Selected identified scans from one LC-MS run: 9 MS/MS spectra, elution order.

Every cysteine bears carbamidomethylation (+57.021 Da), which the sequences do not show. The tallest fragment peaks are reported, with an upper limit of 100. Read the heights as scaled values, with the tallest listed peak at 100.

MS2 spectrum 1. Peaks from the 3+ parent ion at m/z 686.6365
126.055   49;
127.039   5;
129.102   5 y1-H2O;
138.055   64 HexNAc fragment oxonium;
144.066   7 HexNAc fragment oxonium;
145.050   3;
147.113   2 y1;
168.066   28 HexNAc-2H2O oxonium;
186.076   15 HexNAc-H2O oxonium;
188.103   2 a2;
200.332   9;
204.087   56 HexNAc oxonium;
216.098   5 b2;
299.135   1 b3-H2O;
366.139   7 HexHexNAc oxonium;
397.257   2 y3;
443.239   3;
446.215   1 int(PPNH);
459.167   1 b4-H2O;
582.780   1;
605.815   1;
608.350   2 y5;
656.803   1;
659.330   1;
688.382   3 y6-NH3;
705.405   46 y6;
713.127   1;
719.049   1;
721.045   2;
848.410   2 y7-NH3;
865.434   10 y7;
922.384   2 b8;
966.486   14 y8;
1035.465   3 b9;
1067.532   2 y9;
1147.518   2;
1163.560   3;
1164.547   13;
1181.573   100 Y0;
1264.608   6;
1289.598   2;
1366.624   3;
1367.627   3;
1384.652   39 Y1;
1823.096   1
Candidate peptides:
- NTTCPPNHLK carrying about 876 Da of N-glycan of unsettled composition: 90%
Measured neutral mass: 2056.888 Da

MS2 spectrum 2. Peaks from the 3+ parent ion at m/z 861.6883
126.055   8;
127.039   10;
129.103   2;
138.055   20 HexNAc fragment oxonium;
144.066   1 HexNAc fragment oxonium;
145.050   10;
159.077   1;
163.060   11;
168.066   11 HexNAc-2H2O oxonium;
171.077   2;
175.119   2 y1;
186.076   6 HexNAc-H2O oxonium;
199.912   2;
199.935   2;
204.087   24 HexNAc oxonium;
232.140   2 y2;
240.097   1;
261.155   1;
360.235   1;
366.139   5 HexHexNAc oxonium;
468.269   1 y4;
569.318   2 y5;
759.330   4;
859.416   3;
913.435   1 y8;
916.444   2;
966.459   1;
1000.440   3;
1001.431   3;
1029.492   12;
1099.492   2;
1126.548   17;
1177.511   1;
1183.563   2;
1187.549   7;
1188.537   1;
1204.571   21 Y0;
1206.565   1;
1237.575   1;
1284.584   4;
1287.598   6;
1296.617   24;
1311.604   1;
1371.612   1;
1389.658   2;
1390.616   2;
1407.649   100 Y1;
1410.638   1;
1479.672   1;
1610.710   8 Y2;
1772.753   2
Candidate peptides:
- GYATN[Glycan:HexNAc2Hex6]ETHVGR: 90%
Measured neutral mass: 2582.043 Da
Residues the ladder does not order: G1-A3, T4-E6, H8-V9

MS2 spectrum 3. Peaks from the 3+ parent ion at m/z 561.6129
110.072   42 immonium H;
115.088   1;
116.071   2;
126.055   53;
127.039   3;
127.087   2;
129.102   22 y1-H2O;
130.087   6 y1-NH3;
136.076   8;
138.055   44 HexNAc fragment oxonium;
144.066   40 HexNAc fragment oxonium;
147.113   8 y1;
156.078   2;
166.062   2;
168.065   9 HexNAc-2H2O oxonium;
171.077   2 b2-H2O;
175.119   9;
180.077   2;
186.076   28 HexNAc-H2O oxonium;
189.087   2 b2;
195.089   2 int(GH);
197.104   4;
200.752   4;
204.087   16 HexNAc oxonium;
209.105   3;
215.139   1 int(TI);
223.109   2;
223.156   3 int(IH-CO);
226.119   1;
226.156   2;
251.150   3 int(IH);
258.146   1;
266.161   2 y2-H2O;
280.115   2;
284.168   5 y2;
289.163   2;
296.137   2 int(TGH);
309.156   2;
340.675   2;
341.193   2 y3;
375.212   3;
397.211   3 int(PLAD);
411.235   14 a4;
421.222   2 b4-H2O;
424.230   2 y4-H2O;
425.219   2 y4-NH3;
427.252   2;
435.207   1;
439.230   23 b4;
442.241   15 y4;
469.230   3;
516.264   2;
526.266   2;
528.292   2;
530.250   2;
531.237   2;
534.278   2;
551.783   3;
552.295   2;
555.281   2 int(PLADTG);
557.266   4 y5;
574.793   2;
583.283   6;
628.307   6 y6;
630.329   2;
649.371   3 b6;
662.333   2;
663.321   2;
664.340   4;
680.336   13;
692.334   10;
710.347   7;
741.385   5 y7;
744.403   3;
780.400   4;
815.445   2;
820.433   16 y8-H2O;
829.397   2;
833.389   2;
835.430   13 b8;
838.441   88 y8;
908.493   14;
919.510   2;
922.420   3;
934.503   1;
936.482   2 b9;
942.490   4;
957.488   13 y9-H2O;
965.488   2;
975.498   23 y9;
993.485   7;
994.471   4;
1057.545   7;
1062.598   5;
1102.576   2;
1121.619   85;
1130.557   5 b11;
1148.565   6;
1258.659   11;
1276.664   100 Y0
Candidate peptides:
- STIHPLADTGHK with O-linked sugar of composition HexNAc2 (+406.159 Da) (unlocalised): 90%
Measured neutral mass: 1681.817 Da

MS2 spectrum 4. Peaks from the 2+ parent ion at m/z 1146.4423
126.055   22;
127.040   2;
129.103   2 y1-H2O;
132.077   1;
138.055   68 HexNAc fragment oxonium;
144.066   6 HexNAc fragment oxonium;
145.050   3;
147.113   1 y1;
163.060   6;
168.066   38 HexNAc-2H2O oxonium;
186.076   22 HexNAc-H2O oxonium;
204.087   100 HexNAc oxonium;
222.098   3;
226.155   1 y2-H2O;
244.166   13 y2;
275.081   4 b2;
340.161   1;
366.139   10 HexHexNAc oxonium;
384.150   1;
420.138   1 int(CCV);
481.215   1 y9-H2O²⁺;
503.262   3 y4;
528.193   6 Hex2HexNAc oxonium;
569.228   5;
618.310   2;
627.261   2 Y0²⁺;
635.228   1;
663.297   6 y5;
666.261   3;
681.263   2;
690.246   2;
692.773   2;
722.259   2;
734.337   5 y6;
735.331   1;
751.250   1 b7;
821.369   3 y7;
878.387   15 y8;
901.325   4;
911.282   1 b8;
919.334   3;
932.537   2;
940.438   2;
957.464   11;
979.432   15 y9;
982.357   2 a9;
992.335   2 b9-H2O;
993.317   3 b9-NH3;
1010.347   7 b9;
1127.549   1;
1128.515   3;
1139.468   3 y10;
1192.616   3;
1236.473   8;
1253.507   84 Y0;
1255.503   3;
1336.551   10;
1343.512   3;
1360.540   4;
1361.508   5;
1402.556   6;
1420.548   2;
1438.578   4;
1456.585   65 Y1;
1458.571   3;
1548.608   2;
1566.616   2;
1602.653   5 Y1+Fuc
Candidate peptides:
- N[Glycan:HexNAc2Hex3Fuc1]CTGSACCVPK: 90%
Protein match: Collagen alpha-1(IV) chain (LOC408552, A0A7M7R5C5)
Measured neutral mass: 2290.870 Da
Residues the ladder does not order: none

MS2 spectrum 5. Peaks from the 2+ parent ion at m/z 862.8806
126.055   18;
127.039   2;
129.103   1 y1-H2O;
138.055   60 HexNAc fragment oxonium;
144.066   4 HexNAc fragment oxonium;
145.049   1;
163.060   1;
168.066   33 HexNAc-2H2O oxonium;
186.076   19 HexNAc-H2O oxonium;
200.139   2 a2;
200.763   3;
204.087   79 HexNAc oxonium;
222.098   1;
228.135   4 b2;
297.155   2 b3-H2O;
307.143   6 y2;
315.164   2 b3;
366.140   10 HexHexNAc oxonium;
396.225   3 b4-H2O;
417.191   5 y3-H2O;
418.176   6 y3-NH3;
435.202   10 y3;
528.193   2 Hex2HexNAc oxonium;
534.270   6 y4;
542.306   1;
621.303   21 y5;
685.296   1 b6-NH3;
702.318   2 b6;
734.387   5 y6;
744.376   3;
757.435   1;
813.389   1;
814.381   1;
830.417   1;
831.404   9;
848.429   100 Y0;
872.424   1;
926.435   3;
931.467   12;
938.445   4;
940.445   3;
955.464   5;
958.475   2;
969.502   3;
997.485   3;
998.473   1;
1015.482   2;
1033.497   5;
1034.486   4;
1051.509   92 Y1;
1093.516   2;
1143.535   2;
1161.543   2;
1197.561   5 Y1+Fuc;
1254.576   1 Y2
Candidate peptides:
- N[Glycan:HexNAc2Hex2Fuc1]ISVQCK: 90%
Protein match: Melanotransferrin (413167, A0A7M7R699)
Measured neutral mass: 1723.747 Da
Residues the ladder does not order: none

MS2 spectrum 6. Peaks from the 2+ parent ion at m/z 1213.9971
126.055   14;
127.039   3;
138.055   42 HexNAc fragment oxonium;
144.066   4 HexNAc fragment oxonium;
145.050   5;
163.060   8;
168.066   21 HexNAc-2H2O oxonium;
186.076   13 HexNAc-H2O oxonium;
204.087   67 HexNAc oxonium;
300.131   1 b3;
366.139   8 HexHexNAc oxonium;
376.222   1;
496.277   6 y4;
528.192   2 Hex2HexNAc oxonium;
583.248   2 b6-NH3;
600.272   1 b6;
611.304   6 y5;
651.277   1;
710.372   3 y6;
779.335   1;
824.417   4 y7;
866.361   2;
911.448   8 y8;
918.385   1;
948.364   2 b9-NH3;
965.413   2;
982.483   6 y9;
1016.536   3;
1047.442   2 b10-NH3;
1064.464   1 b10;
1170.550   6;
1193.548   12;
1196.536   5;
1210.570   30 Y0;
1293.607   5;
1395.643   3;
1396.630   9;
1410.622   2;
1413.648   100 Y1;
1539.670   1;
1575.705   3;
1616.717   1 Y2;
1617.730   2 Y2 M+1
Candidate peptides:
- NN[Glycan:HexNAc2Hex5]ASNVDSYVK: 90%
Protein match: Protein yellow (724293, A0A7M7GX53)
Measured neutral mass: 2425.980 Da
Residues the ladder does not order: S8-V10

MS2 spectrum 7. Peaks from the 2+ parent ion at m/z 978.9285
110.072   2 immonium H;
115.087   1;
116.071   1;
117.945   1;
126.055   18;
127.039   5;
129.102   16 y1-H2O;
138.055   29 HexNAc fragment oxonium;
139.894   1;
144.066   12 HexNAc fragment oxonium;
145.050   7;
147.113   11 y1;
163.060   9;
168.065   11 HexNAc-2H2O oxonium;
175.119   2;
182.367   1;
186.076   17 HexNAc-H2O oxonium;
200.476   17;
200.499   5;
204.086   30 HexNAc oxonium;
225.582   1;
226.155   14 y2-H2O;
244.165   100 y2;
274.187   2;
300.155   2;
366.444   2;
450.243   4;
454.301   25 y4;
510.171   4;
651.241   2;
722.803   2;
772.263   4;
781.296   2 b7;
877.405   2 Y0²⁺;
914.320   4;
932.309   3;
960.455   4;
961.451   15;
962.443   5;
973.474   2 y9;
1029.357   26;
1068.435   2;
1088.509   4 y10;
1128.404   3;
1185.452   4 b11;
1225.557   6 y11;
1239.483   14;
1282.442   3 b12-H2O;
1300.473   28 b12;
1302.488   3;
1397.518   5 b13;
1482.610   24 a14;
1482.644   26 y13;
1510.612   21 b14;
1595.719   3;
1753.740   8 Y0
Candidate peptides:
- GDVPCHDTTSDDPIPK with O-linked sugar of composition HexNAc1 (+203.079 Da) (unlocalised): 90%
Measured neutral mass: 1955.842 Da

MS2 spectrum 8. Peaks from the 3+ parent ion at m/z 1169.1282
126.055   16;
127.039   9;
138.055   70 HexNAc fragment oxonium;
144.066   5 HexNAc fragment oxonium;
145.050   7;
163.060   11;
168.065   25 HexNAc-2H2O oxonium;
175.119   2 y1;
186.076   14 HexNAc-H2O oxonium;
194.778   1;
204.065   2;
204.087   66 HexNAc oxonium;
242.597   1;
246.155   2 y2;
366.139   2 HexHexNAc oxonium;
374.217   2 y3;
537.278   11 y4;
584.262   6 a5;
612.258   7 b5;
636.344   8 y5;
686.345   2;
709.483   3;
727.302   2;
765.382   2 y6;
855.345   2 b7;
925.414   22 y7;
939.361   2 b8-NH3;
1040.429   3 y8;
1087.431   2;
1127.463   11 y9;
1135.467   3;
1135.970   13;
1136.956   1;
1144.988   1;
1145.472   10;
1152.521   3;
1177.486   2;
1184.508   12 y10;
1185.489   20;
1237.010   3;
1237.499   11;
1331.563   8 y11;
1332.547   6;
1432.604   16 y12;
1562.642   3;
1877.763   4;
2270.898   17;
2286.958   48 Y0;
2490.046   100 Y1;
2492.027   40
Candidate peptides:
- VCTNHN[Glycan:HexNAc2Hex5]ETFGSDCEVYQAR selected as M+2: 90%
Protein match: SPARC (LOC408937, A0A7M7GQ39)
Measured neutral mass: 3504.363 Da (M+2 peak)
Residues the ladder does not order: V1-H5, N6-E7

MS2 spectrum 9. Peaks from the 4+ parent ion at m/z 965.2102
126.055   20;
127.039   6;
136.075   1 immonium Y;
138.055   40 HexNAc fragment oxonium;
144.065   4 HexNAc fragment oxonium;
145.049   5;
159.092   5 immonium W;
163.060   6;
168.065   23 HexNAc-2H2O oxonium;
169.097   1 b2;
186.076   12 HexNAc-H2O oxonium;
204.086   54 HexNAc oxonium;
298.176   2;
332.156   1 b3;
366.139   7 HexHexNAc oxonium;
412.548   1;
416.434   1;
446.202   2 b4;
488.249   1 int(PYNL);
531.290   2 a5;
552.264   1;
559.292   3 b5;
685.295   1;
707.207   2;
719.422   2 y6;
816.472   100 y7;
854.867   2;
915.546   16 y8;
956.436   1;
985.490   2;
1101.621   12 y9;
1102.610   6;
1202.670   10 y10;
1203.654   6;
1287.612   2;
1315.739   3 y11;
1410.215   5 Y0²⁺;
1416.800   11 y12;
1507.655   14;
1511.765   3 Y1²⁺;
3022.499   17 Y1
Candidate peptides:
- APYNLSANSSNNAVTLTWVPGYVRPK carrying about 1038 Da of N-glycan of unsettled composition: 90%
Measured neutral mass: 3856.812 Da

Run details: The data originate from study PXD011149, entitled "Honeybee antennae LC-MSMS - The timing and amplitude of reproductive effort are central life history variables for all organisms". The origin of the sample is Apis mellifera. Nurse bee antennae homogenized in liquid nitrogen, urea/thiourea/CHAPS lysis, trypsin digestion, high pH reversed-phase fractionation into 7 fractions; nano-LC-MS/MS on Q Exactive HF with EASY-nLC 1200; label-free quantification in PEAKS. The digesting enzyme was trypsin.